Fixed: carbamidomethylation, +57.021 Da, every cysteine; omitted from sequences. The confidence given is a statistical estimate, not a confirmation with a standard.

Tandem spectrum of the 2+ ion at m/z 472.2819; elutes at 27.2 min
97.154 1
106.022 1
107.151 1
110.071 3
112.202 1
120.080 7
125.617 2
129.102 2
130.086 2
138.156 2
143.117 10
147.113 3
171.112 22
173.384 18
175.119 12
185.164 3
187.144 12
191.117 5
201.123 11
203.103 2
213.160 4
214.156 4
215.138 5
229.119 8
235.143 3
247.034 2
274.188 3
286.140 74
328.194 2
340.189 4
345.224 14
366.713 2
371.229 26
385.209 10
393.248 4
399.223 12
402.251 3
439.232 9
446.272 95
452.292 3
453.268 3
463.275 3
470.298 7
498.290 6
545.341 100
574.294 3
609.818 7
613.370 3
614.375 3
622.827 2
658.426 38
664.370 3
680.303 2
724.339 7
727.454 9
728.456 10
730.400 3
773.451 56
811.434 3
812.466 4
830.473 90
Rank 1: LGDLVTAVR (confidence 0.99)
Elemental formula: C41H74N12O13
Calculated mass: 942.5498 Da
Precursor mass error: -0.6 ppm
Cleavages seen: 8 of 8
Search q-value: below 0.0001
Protein: Phospho-2-dehydro-3-deoxyheptonate aldolase (aroH1, A0A0D8FY20)
Protein positions: 332-340
Taxon: Ferrimicrobium acidiphilum
Measured neutral mass: 942.549 Da
Order not shown by the fragments: none
Annotation: 143.117 -> a2, 171.112 -> b2, 175.119 -> y1, 185.164 -> int(LV-CO), 201.123 -> int(VT), 213.160 -> int(LV), 229.119 -> int(DL), 274.188 -> y2, 286.140 -> b3, 328.194 -> y3-NH3, 345.224 -> y3, 371.229 -> a4, 385.209 -> int(GDLV), 399.223 -> b4, 446.272 -> y4, 463.275 -> precursor-H2O²⁺, 470.298 -> a5, 498.290 -> b5, 545.341 -> y5, 658.426 -> y6, 773.451 -> y7, 812.466 -> y8-H2O, 830.473 -> y8

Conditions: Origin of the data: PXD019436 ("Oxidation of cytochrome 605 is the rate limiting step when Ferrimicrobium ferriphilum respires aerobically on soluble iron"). The sample originates from Ferrimicrobium acidiphilum DSM 19497. Conditions of this sample: strain: DSM 19497; material: cells. Digestion enzyme: trypsin. Acquisition details: instrument Orbitrap Fusion, fragmentation HCD.